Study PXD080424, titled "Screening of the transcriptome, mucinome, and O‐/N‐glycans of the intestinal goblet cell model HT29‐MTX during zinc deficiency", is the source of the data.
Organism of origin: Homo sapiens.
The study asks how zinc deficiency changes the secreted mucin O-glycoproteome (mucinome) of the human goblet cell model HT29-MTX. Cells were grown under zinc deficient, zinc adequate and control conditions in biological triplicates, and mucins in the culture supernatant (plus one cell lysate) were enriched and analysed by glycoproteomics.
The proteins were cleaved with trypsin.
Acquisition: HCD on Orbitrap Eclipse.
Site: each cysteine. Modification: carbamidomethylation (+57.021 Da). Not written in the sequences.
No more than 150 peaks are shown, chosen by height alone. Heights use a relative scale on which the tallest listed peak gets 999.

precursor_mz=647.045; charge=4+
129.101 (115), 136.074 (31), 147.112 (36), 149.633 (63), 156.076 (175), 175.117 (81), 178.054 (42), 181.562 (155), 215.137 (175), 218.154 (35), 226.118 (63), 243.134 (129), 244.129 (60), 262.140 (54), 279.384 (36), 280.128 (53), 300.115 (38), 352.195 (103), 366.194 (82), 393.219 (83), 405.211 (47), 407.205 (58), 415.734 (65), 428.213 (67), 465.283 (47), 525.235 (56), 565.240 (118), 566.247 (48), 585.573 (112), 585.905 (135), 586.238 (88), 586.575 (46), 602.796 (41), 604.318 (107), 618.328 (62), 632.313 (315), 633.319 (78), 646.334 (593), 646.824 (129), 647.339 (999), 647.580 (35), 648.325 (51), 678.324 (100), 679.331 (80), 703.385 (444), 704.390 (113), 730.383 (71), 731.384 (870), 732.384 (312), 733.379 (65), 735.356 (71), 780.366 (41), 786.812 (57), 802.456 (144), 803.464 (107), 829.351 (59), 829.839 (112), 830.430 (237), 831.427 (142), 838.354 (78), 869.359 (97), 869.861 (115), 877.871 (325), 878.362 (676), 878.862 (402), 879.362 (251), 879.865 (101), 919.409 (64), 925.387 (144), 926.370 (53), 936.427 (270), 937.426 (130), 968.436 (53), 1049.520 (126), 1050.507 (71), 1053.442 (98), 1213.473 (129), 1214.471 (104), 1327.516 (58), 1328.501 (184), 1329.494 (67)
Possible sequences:
  SYRPGAVVPSDKN[+0.9840]CQSCLCTER	90%
PTMs: deamidation on N13
Calculated mass: 2584.1468 Da
Explained intensity: 52%
Backbone bonds with an ion: 14 of 21
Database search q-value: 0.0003
Species: Homo sapiens
Observed mass: 2584.151 Da
Order not fixed by the main ion series: S1-R3, P4-A6, S10-K12, T20-E21
Matched peaks: 136.074 -> imm(Y) | 175.117 -> y1 | 226.118 -> int PGA | 244.129 -> int DK | 366.194 -> b7++ | 405.211 -> y3 | 407.205 -> b3 | 415.734 -> b8++ | 428.213 -> int PSDK | 565.240 -> y4 | 566.247 -> y4 isotope | 585.905 -> y14+++ | 586.238 -> y14+++ isotope | 586.575 -> y14+++ 2nd isotope | 604.318 -> a6 | 632.313 -> b6 | 633.319 -> b6 isotope | 678.324 -> y5 | 679.331 -> y5 isotope | 703.385 -> a7 | 704.390 -> a7 isotope | 731.384 -> b7 | 732.384 -> b7 isotope | 829.839 -> y13++ | 838.354 -> y6 | 869.359 -> y14-H2O++ | 869.861 -> y14-H2O++ isotope | 878.362 -> y14++ | 878.862 -> y14++ isotope | 879.362 -> y14++ 2nd isotope | 879.865 -> y14++ 3rd isotope | 925.387 -> y7 | 968.436 -> y16-H2O++ | 1053.442 -> y8 | 1213.473 -> y9 | 1214.471 -> y9 isotope | 1328.501 -> y10 | 1329.494 -> y10 isotope